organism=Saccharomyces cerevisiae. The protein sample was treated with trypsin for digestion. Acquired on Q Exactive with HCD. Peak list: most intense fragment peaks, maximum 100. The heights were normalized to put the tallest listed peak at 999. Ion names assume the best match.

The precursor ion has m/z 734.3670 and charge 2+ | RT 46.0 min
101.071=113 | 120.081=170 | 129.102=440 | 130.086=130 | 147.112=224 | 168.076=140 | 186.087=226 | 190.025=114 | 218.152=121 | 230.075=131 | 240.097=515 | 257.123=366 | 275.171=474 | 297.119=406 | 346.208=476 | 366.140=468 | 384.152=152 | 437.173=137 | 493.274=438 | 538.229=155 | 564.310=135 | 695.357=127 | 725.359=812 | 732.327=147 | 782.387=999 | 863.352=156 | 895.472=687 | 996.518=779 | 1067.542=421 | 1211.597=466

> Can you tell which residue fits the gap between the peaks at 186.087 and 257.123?
The observed gap, 71.036, agrees with the residue mass of alanine (A), 71.037.

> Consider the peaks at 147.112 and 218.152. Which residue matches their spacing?
They sit 71.040 apart, and that matches alanine (A) (residue mass 71.037).

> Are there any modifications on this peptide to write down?
No modifications to list.

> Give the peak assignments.
a1 = 101.071, immonium F = 120.081, y1-H2O = 129.102, y1-NH3 = 130.086, y1 = 147.112, b2-H2O = 168.076, b2 = 186.087, y2 = 218.152, b3-NH3 = 240.097, b3 = 257.123, y3 = 275.171, b4-NH3 = 297.119, y4 = 346.208, b5-NH3 = 384.152, y5 = 493.274, y6 = 564.310, y7 = 695.357, precursor-H2O²⁺ = 725.359, y8 = 782.387, y9 = 895.472, y10 = 996.518, y11 = 1067.542, y13 = 1211.597

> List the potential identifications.
QGAGSATLSMAFAGAK (confidence 0.99)

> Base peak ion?
The annotation at m/z 782.387 is y8, which stands for the last 8 residues (SMAFAGAK), charge 1+.

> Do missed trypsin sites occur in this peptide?
No missed sites.

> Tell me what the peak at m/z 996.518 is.
Ion y10 is the peak at m/z 996.518: the last 10 residues (TLSMAFAGAK), charge 1+.